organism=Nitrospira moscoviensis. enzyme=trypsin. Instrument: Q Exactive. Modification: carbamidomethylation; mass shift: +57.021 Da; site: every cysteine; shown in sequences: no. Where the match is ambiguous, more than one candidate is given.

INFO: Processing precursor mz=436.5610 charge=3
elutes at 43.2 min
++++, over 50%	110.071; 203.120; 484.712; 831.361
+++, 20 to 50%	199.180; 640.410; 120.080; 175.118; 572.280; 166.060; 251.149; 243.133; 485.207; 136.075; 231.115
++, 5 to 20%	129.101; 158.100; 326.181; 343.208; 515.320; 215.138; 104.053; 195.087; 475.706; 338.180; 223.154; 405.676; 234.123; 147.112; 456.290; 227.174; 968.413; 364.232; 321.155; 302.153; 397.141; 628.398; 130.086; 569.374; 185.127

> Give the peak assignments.
175.118 y1 +R
338.180 y2 +Y
572.280 y4 +SF
831.361 y7 +GSN[Deamidated]
968.413 y8 +H
484.712 y8++
227.174 b2 +LI
321.155 y2-NH3
475.706 y8-H2O++
199.180 a2
195.087 internal HG
223.154 internal IH-CO
251.149 internal IH
364.232 internal IIH
110.071 immonium H
120.080 immonium F
136.075 immonium Y

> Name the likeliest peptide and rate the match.
LIIHGSN[Deamidated]SFYR
Probability: 0.95

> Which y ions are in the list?
y1, y2, y4, y7 and y8.

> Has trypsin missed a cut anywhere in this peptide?
No, none.

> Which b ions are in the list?
b2.

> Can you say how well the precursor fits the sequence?
The error is -4.4 ppm, given a calculated m/z of 436.5629.